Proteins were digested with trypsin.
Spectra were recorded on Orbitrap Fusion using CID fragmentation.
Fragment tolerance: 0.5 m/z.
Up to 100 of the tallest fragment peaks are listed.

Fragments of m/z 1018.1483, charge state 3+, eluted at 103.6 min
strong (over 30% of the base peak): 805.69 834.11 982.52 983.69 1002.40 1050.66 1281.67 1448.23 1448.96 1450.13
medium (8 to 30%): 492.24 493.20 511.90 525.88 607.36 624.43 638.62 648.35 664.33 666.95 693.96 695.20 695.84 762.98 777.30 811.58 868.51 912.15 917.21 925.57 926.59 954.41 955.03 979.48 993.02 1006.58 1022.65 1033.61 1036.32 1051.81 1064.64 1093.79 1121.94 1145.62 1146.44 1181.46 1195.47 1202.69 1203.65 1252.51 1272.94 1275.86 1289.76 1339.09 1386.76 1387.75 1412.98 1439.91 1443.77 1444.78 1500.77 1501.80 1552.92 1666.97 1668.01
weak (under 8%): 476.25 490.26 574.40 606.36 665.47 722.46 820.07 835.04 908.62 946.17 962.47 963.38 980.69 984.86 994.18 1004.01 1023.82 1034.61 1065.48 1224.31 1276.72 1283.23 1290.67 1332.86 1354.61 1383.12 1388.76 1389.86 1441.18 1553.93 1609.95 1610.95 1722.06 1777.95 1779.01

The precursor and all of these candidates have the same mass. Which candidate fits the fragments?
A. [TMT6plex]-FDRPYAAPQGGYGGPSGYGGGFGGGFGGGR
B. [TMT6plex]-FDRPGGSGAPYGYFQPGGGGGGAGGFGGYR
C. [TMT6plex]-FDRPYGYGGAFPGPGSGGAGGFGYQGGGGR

A. Compare the matched b and y ions: 46 for A, 8 for B and 11 for C.

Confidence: 0.99
Assigned peaks: 607.36: y7+, 664.33: y8+ +G, 811.58: y9+ +F, 868.51: y10+ +G, 925.57: y11+ +G, 982.52: y12+ +G, 1145.62: y13+ +Y, 1202.69: y14+ +G, 1289.76: y15+ +S, 1386.76: y16+ +P, 693.96: y16++, 1443.77: y17+ +G, 722.46: y17++, 1500.77: y18+ +G, 1777.95: y21+ +GGY, 1002.40: y23++ +PQ, 1339.09: y29++, 648.35: b3+ +[TMT6plex]-FDR, 908.62: b5+ +PY, 979.48: b6+ +A, 1050.66: b7+ +A, 525.88: b7++, 574.40: b8++ +P, 1275.86: b9+ +Q, 638.62: b9++, 1332.86: b10+ +G, 666.95: b10++, 1389.86: b11+ +G, 1552.92: b12+ +Y, 1609.95: b13+ +G, 805.69: b13++, 1666.97: b14+ +G, 834.11: b14++, 1036.32: b18++, 1064.64: b19++ +G, 1121.94: b21++ +GG, 1195.47: b22++ +F, 1252.51: b24++ +GG, 1439.91: b29++, 476.25: y5-NH3+, 993.02: y23-H2O++, 1033.61: b7-NH3+, 917.21: b16-H2O++, 1022.65: a7+, 665.47: y8+ iso1, 983.69: y12+ iso1, 1034.61: b7-NH3+ iso1, 1051.81: b7+ iso1, 1146.44: y13+ iso1, 1203.65: y14+ iso1, 1276.72: b9+ iso1, 1290.67: y15+ iso1, 1387.75: y16+ iso1, 1444.78: y17+ iso1, 1501.80: y18+ iso1, 1553.93: b12+ iso1, 1610.95: b13+ iso1, 1668.01: b14+ iso1, 1779.01: y21+ iso1